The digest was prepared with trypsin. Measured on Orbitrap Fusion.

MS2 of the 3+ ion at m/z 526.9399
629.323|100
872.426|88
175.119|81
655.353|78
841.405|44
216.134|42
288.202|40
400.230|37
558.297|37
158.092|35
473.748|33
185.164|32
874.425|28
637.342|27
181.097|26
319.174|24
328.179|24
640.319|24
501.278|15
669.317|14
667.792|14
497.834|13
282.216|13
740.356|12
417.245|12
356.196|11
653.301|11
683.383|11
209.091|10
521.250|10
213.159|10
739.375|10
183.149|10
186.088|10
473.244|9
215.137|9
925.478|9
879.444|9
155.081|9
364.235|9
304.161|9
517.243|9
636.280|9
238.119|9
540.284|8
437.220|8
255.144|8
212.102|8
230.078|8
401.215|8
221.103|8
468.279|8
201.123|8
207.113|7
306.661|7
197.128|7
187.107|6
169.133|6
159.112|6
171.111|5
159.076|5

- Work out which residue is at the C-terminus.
  R, arginine.

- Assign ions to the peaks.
  y1 at 175.12, y4 at 400.23, y5 at 501.28, y6 at 558.30, y7 at 655.35, y7 2+ at 328.18, b3 at 364.24, b5 at 640.32, b6 at 739.38, y1-NH3 at 158.09, y2-NH3 at 255.14, y6-H2O at 540.28, y7-H2O at 637.34, y7-H2O 2+ at 319.17

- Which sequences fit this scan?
  1) IIHM(ox)EVGQPGTGAPR | very high

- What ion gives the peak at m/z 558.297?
  The ion y6 gives the peak at m/z 558.297; it corresponds to the last 6 residues (GTGAPR), charge 1+.